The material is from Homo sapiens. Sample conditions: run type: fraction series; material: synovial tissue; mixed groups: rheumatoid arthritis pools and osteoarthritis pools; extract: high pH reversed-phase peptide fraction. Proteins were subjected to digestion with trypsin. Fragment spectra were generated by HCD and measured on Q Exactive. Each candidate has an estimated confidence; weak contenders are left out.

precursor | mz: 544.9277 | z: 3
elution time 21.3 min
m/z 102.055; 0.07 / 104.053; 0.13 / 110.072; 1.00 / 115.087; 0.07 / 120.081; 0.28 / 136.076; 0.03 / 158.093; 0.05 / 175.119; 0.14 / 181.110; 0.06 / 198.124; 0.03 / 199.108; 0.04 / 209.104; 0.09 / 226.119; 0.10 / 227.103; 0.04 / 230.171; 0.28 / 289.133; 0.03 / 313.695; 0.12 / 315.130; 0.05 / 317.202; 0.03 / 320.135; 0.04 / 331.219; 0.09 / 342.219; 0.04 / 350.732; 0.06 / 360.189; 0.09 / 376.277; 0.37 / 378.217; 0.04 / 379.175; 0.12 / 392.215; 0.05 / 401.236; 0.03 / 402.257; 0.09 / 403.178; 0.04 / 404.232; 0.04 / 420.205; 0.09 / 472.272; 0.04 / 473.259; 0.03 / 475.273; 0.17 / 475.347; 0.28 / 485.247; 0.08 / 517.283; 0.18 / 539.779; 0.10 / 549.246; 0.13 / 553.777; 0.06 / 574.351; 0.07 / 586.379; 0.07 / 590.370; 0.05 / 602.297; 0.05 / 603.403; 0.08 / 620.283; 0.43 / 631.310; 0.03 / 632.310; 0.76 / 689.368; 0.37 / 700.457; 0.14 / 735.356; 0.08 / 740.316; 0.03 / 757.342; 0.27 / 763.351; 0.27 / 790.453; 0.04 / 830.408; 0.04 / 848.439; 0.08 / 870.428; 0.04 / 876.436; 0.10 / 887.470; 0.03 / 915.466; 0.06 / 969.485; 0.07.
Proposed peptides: {"(+229.16)-TAN(+0.98)DMIHAENMR": "99%"}
Modifications: a TMT 6/10/11-plex tag on the N-terminus and deamidation on N3
Formula: C63[13C]4H110N19[15N]O23S2
Theoretical neutral mass: 1631.7599 Da
Share of listed intensity explained: 58%
Backbone bonds with an ion: 10 of 11
Observed mass: 1631.761 Da
Order not shown by the fragments: N10-M11
Fragment matches: 102.06 -> imm E; 104.05 -> imm M; 110.07 -> imm H; 158.09 -> y1-NH3; 175.12 -> y1; 181.11 -> int HA-CO; 209.10 -> int HA; 230.17 -> intact tag; 289.13 -> y2-NH3; 315.13 -> int AEN; 331.22 -> b1; 379.18 -> y6++; 402.26 -> b2; 403.18 -> y3-NH3; 420.21 -> y3; 517.28 -> b3; 549.25 -> y4; 620.28 -> y5; 632.31 -> b4; 735.36 -> a5; 740.32 -> y6-NH3; 757.34 -> y6; 763.35 -> b5; 848.44 -> a6; 870.43 -> y7; 876.44 -> b6